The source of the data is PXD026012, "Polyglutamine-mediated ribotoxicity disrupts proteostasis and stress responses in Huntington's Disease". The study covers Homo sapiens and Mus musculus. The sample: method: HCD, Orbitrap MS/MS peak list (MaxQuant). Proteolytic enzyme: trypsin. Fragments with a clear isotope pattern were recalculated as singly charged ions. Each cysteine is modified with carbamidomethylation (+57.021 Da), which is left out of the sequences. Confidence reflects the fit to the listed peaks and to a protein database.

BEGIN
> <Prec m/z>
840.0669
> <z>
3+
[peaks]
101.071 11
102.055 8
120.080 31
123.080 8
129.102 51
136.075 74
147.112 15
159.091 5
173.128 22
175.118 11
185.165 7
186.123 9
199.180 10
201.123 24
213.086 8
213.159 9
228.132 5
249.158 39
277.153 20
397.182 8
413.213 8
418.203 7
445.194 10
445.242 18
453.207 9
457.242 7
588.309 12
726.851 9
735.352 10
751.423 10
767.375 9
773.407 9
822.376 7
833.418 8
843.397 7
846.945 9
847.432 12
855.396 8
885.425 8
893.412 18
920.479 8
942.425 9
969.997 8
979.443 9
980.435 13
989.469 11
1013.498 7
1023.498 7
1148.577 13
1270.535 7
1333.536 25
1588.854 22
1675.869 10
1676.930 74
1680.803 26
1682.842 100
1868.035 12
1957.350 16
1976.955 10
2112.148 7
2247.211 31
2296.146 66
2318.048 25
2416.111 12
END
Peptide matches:
  TVLAIRYDAFGEDSSSAM(+15.99)GIENR: good, 90%
Mods: oxidation on M18; Molecular formula: C106H168N30O39S; Matched intensity: 22%; From protein: Nucleolar protein 58 (Nop58, Q6DFW4); Protein positions: 366-388; Stretches of unproven order: T1-V2, L3-S14, S16-M18, G19-I20, E21-N22
Identified fragments:
102.06: immonium E
120.08: immonium F
136.08: immonium Y
173.13: a2
175.12: y1
201.12: b2
418.20: y3
588.31: y5
893.41: y8
980.44: y9
2318.05: y21